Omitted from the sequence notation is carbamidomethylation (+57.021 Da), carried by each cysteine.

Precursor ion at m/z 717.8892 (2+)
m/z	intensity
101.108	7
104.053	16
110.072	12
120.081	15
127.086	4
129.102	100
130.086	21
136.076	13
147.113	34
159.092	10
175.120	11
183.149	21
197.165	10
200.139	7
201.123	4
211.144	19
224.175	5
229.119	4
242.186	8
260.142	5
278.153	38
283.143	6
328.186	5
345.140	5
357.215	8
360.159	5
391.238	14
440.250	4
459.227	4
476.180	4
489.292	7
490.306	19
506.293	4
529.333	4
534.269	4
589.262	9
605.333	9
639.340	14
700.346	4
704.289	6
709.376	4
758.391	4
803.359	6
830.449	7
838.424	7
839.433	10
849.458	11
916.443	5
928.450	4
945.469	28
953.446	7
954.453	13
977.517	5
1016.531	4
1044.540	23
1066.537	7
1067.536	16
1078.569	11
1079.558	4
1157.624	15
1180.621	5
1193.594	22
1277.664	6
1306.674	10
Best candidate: KLDTQMLDVLMK
Conf.: 0.99
Other contenders: none found
Chemical formula: C62H111N15O19S2
Matched intensity: 62%
Protein: Actin-related protein 2/3 complex subunit 5 (DPMN_111795, A0A9D4KEX7)
Fragment ions:
y1-H2O: 129.102
y2: 278.153
y1: 147.113
b8: 945.469
b9: 1044.540
y10: 1193.594
y1-NH3: 130.086
y4: 490.306
imm(M): 104.053
b10: 1157.624
y3: 391.238
y9: 1078.569
y7: 849.458
y11: 1306.674
y5: 605.333
b3: 357.215
b2: 242.186
b7: 830.449
a1: 101.108
y2-H2O: 260.142
int(LDV): 328.186
int(DTQ): 345.140
b2-H2O: 224.175
int(MLD): 360.159
y8: 977.517
int(LD): 229.119
b8-NH3: 928.450
b4-H2O: 440.250
int(MLDV): 459.227
precursor-NH3²⁺: 709.376
int(LD-CO): 201.123
int(DTQM): 476.180
Looks chimeric with: GVPLLDAYDKWR (2+, m/z 716.88): y1 175.120, y3 489.292, y6 838.424, y7 953.446, y8 1066.537

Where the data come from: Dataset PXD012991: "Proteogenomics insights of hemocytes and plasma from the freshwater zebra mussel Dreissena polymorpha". This sample is of Dreissena polymorpha origin. Digestion enzyme: trypsin. Spectra from Q Exactive.